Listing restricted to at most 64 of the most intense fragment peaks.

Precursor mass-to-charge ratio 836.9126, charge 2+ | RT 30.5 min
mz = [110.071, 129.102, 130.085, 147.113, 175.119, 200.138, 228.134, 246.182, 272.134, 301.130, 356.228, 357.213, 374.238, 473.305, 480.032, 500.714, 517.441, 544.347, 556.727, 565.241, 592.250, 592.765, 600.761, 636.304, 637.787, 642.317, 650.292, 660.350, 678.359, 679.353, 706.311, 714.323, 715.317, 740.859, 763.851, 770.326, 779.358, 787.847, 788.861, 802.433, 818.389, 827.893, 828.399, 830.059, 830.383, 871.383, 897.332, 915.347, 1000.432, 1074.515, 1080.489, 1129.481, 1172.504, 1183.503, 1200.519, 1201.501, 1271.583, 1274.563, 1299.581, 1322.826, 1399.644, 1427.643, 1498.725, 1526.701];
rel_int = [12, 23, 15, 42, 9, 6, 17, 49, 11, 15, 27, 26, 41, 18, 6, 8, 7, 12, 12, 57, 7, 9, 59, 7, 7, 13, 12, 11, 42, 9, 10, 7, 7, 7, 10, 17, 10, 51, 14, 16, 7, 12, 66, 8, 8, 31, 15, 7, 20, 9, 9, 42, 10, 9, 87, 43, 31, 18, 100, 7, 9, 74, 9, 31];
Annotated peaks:
147.113,y1
246.182,y2
374.238,y3
473.305,y4
544.347,y5
802.433,y7
272.134,b2
642.317,b5
871.383,b7
1000.432,b8
500.714,b8^2+
1129.481,b9
565.241,b9^2+
1200.519,b10
600.761,b10^2+
1299.581,b11
650.292,b11^2+
1427.643,b12
714.323,b12^2+
1526.701,b13
763.851,b13^2+
129.102,y1-H2O
130.085,y1-NH3
356.228,y3-H2O
357.213,y3-NH3
1271.583,y11-NH3
636.304,y11-NH3^2+
1498.725,y13-H2O
556.727,b9-NH3^2+
1183.503,b10-NH3
592.250,b10-NH3^2+
1399.644,a12
827.893,prec-H2O^2+
828.399,prec-NH3^2+
200.138,int VQ-CO
228.134,int VQ
Proposed peptide: RDIQENDEEAVQVK [secure, 99%]
PTMs: none; Precursor mass error: +2.5 ppm; Share of listed intensity explained: 73%; Backbone bonds with an ion: 9 of 13; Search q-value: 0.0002; Precursor neutral mass: 1671.811 Da; Residues whose order the peaks leave open: R1-D2, I3-E5, N6-D7

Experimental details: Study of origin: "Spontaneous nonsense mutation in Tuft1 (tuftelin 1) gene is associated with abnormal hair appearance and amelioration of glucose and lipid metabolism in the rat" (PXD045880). The sample is from Rattus norvegicus. Digest: trypsin. The instrument was Orbitrap Exploris 480, and the fragmentation method was HCD.